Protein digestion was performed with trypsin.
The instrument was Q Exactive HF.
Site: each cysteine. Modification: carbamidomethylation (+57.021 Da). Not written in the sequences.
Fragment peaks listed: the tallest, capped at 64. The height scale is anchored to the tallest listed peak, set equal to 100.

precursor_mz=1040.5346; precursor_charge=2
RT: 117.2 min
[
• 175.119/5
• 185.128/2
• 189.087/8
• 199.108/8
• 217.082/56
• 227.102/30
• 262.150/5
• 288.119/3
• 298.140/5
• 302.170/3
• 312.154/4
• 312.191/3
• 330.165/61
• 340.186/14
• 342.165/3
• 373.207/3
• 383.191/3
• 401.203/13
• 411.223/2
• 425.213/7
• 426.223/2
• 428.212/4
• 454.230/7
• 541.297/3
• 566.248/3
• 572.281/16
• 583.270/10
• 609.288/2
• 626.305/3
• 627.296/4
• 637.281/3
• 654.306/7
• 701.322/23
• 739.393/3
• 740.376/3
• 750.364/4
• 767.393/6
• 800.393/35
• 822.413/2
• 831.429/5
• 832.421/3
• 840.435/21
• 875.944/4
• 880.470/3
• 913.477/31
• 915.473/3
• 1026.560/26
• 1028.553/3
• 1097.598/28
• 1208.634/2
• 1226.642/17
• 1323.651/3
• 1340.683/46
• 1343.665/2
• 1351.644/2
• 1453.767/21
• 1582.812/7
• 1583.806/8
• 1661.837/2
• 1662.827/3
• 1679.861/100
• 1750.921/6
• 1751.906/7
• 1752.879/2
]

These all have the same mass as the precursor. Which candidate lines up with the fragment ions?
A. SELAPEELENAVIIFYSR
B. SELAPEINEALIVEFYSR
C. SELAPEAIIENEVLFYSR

Option B, SELAPEINEALIVEFYSR. Ion types: b and y; matched: 14 for A, 21 for B and 15 for C.

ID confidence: 99%
Identified fragments: y14 1679.861; b3 330.165; b2 217.082; y11 1340.683; y6 800.393; y7 913.477; int. PE 227.102; y9 1097.598; y8 1026.560; y5 701.322; y14^2 840.435; y12 1453.767; y10 1226.642; y4 572.281; int. PEI 340.186; b4 401.203; int. PEINE 583.270; a2 189.087; y13 M+1 1583.806; int. PE-CO 199.108; int. PEINEA 654.306; int. PEIN 454.230; y13 1582.812; y3 425.213; int. APE 298.140; y14-H2O^2 831.429; y2 262.150; y1 175.119; b3-H2O 312.154; y15^2 875.944; int. INEA 428.212; b6 627.296; b4-H2O 383.191; a4 373.207; a3 302.170; b7 740.376; y14-NH3 1662.827; y11-NH3 1323.651; b6-H2O 609.288; y14-H2O 1661.837; int. LA 185.128; int. ELAP 411.223; y10-H2O 1208.634